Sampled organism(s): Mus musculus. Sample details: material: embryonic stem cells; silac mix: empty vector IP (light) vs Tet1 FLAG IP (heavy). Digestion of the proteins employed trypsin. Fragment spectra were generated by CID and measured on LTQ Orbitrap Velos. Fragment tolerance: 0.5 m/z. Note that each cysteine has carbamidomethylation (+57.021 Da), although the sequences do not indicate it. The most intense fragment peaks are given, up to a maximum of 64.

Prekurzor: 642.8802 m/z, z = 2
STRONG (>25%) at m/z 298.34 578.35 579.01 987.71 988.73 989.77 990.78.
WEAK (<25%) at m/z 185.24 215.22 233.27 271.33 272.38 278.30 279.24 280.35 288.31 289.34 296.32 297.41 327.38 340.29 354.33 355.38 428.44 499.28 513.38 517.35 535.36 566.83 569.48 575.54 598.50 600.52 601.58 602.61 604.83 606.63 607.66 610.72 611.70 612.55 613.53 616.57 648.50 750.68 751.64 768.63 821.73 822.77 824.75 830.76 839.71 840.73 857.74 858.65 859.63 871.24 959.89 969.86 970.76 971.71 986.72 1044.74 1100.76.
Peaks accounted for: 185.24 y1 +R[Label:13C(6)15N(4)], 298.34 y2 +I, 750.68 y6, 821.73 y7 +A, 989.77 y9 +PA, 578.35 y10^2 +R[Label:13C(6)15N(4)], 296.32 b2 +ER[Label:13C(6)15N(4)], 535.36 b5 +PAA, 648.50 b6 +I, 858.65 b8 +PI, 987.71 b9 +E, 1100.76 b10 +I, 569.48 y10-18^2, 278.30 b2-18, 279.24 b2-17, 517.35 b5-18, 840.73 b8-18, 751.64 y6+i, 822.77 y7+i, 859.63 b8+i, 988.73 b9+i, 990.78 y9+i
Leading candidate: ER[Label:13C(6)15N(4)]PAAIPIEIR[Label:13C(6)15N(4)]
Certainty: very strong, 99%
Close rivals: none
Mods: a heavy SILAC label on R2 and a heavy SILAC label on R11
Calculated mass: 1283.7465 Da
Precursor error: -0.5 ppm
Matched intensity: 64%
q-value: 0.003
Protein: Serine/threonine-protein kinase 38-like (Stk38l, Q7TSE6)
Taxon: Mus musculus
Precursor neutral mass: 1283.746 Da